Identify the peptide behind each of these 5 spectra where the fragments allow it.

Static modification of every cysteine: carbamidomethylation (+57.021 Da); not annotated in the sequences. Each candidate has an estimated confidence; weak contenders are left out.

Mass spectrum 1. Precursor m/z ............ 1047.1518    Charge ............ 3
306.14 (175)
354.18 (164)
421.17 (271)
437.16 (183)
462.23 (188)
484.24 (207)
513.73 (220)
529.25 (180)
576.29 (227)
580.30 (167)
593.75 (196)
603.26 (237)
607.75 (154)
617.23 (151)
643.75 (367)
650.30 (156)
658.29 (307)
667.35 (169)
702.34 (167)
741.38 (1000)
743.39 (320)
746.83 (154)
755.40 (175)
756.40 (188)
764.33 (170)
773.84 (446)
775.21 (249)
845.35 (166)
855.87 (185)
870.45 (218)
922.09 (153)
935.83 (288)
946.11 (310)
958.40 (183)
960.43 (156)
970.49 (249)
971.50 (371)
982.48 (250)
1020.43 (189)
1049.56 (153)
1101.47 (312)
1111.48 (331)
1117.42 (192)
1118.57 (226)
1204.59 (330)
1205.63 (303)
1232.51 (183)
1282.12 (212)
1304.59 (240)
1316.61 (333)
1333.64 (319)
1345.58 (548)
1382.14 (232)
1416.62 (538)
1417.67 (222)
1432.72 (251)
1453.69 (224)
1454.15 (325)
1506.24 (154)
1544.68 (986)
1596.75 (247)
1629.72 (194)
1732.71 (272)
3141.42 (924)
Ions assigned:
741.38  y7
1544.68  b14
1345.58  b12
1416.62  b13
1316.61  y12-NH3
1204.59  y11
1333.64  y12
1101.47  b10
1432.72  y13
970.49  y9
1382.14  y24^2+
1417.67  y25^2+
484.24  y4
1232.51  b11
306.14  b3
764.33  b14-NH3^2+
667.35  y6-NH3
580.30  y5-NH3
845.35  b15-H2O^2+
607.75  b11-H2O^2+
Top hit: AYAAN(+0.98)SHQEQMLAQYVESFTQGSIEAHK [50%]; or AYAANSHQEQ(+0.98)MLAQYVESFTQGSIEAHK [20%]; or AYAANSHQ(+0.98)EQMLAQYVESFTQGSIEAHK [20%]
Neutral mass: 3138.434 Da

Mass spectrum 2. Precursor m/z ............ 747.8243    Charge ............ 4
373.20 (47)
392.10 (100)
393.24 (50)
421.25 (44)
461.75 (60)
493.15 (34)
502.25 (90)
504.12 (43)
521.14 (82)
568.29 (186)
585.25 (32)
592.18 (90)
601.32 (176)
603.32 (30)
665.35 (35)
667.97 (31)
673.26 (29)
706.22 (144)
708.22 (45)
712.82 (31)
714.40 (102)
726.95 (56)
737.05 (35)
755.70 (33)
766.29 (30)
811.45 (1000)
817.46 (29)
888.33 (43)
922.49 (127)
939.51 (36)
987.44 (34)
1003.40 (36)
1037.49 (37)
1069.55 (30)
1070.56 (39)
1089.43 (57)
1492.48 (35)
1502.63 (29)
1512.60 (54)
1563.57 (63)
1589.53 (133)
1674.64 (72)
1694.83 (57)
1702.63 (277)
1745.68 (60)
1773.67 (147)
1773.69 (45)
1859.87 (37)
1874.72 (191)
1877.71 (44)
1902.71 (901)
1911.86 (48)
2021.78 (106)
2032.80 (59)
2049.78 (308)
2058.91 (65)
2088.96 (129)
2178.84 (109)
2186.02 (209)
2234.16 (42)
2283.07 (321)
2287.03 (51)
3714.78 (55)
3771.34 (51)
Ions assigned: none
Top hit: unidentified
Neutral mass: 2987.268 Da

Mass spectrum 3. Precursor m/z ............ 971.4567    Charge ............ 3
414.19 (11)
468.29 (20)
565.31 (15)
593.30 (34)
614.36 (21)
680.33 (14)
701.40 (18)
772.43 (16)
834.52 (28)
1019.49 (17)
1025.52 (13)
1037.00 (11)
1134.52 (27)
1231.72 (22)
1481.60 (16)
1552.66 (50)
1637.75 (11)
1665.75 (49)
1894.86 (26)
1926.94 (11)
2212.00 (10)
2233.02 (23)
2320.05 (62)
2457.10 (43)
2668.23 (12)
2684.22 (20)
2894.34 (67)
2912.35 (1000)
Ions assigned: none
Top hit: unidentified
Neutral mass: 2911.348 Da

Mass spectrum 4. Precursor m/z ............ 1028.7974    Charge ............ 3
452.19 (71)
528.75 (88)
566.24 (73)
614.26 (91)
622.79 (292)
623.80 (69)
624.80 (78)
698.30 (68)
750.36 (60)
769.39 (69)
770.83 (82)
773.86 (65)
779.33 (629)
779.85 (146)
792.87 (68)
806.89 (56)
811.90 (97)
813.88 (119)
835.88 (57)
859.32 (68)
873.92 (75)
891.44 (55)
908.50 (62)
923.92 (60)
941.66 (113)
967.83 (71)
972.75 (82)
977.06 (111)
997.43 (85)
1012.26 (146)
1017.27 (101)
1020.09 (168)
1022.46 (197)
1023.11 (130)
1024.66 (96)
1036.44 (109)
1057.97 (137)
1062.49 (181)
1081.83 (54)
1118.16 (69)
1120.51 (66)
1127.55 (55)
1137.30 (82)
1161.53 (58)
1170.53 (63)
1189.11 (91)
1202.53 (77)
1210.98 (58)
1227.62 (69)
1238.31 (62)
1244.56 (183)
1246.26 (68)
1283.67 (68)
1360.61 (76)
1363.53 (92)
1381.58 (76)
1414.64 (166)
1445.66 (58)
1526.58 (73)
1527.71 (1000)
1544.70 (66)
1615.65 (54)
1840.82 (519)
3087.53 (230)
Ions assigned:
1527.71  b17
779.33  y14^2+
1840.82  y17
622.79  b14^2+
1244.56  b14
1062.49  y20^2+
1414.64  b16
1023.11  p-NH3^3+
811.90  b18-H2O^2+
997.43  y19-NH3^2+
770.83  y14-NH3^2+
1360.61  y27^2+
566.24  b13^2+
452.19  b5
1445.66  y29^2+
835.88  y15^2+
Top hit: GHP(+15.99)GSP(+15.99)GPAGNP(+15.99)GLP(+15.99)GLP(+15.99)GSMGDMVNYDDIK [25%]; or GHP(+15.99)GSP(+15.99)GPAGNP(+15.99)GLP(+15.99)GLPGSMGDM(+15.99)VNYDDIK [5%]; or GHP(+15.99)GSP(+15.99)GPAGNP(+15.99)GLP(+15.99)GLPGSM(+15.99)GDMVNYDDIK [5%]
Neutral mass: 3083.370 Da

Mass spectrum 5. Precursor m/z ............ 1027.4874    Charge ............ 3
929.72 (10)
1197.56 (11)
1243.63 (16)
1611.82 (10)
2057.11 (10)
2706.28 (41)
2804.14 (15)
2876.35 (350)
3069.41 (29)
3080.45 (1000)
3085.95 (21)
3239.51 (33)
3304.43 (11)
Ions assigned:
3080.45  p
2876.35  y29
2706.28  y27
1243.63  y11
1611.82  y15
Top hit: GFP(+15.99)GPP(+15.99)GPDGLPGSM(+15.99)GPP(+15.99)GTP(+15.99)SVDHGFLVTR [20%]; or GFP(+15.99)GPP(+15.99)GPDGLP(+15.99)GSMGP(+15.99)PGTP(+15.99)SVDHGFLVTR [10%]
Neutral mass: 3079.440 Da

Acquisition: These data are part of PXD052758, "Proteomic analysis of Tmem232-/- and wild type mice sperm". This one is from Mus musculus. Digestion of the proteins employed trypsin. Instrument: timsTOF Pro. Multiply charged fragments may be listed at their singly charged m/z, since the data were charge-deconvoluted.